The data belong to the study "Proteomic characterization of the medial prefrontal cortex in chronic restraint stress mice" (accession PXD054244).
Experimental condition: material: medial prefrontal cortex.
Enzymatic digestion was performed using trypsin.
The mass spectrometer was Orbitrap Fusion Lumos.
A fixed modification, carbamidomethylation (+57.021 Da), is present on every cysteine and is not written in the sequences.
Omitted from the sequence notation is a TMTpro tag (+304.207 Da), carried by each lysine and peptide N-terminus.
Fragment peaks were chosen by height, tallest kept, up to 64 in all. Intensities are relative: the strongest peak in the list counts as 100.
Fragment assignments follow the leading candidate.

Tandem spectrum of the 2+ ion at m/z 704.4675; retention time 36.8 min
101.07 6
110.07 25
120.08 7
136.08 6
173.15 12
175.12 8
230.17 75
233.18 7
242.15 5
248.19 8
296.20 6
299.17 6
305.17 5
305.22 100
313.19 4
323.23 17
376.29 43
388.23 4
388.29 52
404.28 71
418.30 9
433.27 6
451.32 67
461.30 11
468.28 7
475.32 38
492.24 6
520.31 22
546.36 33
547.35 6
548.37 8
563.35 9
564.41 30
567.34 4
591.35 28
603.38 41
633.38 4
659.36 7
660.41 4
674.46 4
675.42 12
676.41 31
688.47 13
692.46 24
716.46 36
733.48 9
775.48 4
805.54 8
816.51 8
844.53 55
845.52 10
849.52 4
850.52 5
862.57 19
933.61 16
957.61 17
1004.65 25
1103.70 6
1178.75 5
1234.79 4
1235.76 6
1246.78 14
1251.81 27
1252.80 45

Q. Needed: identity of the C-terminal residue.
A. K = lysine.

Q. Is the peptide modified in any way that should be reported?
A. No modifications to list.

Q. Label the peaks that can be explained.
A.
305.22 → tag ion
404.28 → b1
451.32 → y1
844.53 → b6
376.29 → a1
603.38 → b4
475.32 → b2
716.46 → b5
546.36 → b3
564.41 → y2
1004.65 → y7
692.46 → y3
862.57 → y5
957.61 → b7
933.61 → y6
688.47 → a5
299.17 → GLQ internal
101.07 → immonium Q
242.15 → LQ internal
313.19 → AAGL internal
674.46 → y3-H2O

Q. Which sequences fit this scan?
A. VAAGLQIK
Certainty: firm, 99%

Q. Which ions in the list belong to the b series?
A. b1, b2, b3, b4, b5, b6 and b7.

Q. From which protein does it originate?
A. Importin subunit beta-1 (Kpnb1, P70168), residues 55 to 62.

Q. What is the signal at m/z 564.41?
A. m/z: 564.41 | Ion: y2 | Description: the last 2 residues (IK), charge 1+

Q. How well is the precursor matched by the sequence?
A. Using the theoretical m/z of 704.4626, one obtains an error of +7.0 ppm.